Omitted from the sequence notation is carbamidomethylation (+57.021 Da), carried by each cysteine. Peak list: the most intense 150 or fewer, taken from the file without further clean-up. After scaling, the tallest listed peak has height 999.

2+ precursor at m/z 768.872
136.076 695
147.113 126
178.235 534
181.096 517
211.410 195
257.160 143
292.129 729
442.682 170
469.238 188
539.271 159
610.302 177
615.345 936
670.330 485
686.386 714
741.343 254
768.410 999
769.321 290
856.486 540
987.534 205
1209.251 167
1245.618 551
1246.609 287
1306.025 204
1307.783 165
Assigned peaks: y1 147.113; y5 615.345; y6 686.386; y8 856.486; y9 987.534; y11 1245.618; b2 292.129; internal QK 257.160; internal PDQK 469.238; imm Y 136.076
First choice: YQEEMGIAPDQKK (0.99)
PTMs: none; Calculated mass: 1535.7290 Da; Bond coverage: 6 of 12; Source protein: Elongation factor G, mitochondrial (LOC113501033, A0A7E5WAX9); Protein positions: 730-742; Taxon: Trichoplusia ni; Precursor neutral mass: 1535.729 Da; Order taken from the database: Y1-Q2, G6-I7, P9-K12

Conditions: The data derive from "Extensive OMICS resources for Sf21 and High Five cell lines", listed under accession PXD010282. Species in the dataset: Spodoptera frugiperda and Trichoplusia ni. Sample conditions: strain: High Five; material: cells; extract: tryptic peptides, high pH reversed-phase prefractionated; method: MaxQuant Andromeda peak list, HCD FTMS. Digested with trypsin. The software merged each recognised isotope cluster into one peak at charge 1.